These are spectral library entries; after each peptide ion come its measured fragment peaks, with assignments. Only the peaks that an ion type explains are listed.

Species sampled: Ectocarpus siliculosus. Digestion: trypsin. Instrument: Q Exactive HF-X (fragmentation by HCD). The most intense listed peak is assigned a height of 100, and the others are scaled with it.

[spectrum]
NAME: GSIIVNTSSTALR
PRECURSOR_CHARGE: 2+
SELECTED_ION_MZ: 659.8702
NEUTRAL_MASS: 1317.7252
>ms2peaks
158.093	4% <y1-NH3>
171.076	7% <internal-TS-H2O>
173.129	4% <internal-SI-CO>
175.119	39% <y1>
185.165	18% <internal-IV-CO>
189.087	10% <internal-TS>
199.181	10% <internal-II-CO>
201.124	6% <internal-SI>
213.160	12% <internal-IV>
214.118	4% <internal-VN>
216.098	4% <internal-NT>
227.175	7% <internal-II>
230.150	5% <a3>
240.135	81% <b3-H2O>
258.145	67% <b3>
343.235	17% <a4>
371.230	32% <b4>
442.301	5% <a5>
470.296	4% <b5>
531.291	9% <y10^2>
547.323	11% <y5>
634.354	21% <y6>
735.400	27% <y7>
755.403	9% <b8-NH3>
831.427	8% <y8-H2O>
832.417	13% <y8-NH3>
849.442	92% <y8>
930.498	8% <y9-H2O>
931.488	12% <y9-NH3>
948.507	100% <y9>
1061.584	32% <y10>
Match confidence: very high, 99%